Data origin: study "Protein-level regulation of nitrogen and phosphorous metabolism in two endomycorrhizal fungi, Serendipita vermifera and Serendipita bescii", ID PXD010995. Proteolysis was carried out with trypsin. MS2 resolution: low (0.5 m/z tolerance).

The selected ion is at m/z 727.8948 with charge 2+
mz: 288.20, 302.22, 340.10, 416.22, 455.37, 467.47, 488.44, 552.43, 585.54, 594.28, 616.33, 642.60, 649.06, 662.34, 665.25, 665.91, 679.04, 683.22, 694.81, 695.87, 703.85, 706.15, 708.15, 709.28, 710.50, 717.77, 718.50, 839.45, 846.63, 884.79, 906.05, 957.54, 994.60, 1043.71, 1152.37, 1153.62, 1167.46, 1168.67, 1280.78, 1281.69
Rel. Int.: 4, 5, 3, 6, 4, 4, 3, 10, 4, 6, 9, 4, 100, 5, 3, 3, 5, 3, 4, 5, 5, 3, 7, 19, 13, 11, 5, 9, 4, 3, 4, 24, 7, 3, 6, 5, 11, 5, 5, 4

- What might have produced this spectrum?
  SAPEIDIIEAQIR
Match probability: 0.99

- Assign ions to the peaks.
  288.20 (y2), 416.22 (y3), 616.33 (y5), 649.06 (y11 2+), 839.45 (b8), 957.54 (y8), 1167.46 (b11), 1280.78 (b12), 1281.69 (b12 isotope)

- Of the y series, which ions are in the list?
  y2, y3, y5, y8 and y11.

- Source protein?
  Glycoside hydrolase family 16 protein (M408DRAFT_68341, A0A0C3BBW1), residues 312 to 324.